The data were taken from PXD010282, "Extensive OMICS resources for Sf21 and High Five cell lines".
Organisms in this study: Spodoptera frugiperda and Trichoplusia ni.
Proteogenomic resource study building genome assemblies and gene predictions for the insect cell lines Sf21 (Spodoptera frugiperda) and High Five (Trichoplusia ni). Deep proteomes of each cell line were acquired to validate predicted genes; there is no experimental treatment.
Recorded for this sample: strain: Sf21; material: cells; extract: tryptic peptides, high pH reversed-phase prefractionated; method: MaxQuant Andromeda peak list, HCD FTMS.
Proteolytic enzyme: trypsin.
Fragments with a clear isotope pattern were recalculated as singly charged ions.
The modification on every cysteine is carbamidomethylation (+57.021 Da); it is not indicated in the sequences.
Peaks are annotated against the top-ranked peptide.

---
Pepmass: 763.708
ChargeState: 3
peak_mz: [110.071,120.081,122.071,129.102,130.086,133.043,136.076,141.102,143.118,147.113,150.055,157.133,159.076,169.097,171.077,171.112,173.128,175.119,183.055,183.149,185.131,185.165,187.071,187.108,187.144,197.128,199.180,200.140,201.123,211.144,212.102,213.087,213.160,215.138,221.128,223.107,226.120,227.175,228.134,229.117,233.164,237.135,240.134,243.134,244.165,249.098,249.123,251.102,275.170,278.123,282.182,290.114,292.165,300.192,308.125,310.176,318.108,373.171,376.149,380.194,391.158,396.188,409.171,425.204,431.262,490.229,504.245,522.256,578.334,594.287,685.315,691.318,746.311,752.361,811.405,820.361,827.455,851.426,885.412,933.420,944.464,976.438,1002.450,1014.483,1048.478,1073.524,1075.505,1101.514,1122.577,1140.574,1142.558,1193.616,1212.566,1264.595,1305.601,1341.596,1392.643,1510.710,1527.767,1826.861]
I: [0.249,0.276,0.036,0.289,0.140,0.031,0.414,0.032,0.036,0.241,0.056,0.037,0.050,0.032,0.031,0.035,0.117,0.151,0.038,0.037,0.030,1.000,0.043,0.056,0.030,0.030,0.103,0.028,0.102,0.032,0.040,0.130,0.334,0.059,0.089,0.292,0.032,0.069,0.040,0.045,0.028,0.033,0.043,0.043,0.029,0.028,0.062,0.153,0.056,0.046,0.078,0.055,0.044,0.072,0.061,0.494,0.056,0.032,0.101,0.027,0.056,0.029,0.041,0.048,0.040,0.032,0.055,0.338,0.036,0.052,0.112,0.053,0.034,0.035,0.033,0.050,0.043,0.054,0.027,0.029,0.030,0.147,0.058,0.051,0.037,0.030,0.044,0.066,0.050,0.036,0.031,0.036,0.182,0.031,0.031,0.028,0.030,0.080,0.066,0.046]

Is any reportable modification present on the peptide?
No, none.

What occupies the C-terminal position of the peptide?
Lysine, written K.

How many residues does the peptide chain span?
Peptide length = 19 residues.

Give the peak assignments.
[(147.113, "y1 +K"), (310.176, "y2 +Y"), (425.204, "y3 +D"), (522.256, "y4 +P"), (685.315, "y5 +Y"), (976.438, "y7 +YQ"), (1075.505, "y8 +V"), (1212.566, "y9 +H"), (1341.596, "y10 +E"), (885.412, "y14 2+"), (1826.861, "y15 +G"), (213.160, "b2 +LV"), (300.192, "b3 +S"), (129.102, "y1-H2O"), (130.086, "y1-NH3"), (292.165, "y2-H2O"), (504.245, "y4-H2O"), (282.182, "b3-H2O"), (185.165, "a2"), (159.076, "internal GT"), (169.097, "internal VS-H2O"), (173.128, "internal TV-CO"), (187.108, "internal VS"), (201.123, "internal TV"), (213.087, "internal PD"), (215.138, "internal LE-CO"), (223.107, "internal SY-CO"), (229.117, "internal DL"), (237.135, "internal HV"), (243.134, "internal LE"), (251.102, "internal SY"), (290.114, "internal SYG-H2O"), (308.125, "internal SYG"), (373.171, "internal GTVD"), (376.149, "internal YPD"), (380.194, "internal LEH"), (409.171, "internal SYGT"), (110.071, "imm H"), (136.076, "imm Y")]

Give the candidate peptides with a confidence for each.
#1 LVSYGTVDLEHVYQYPDYK - very strong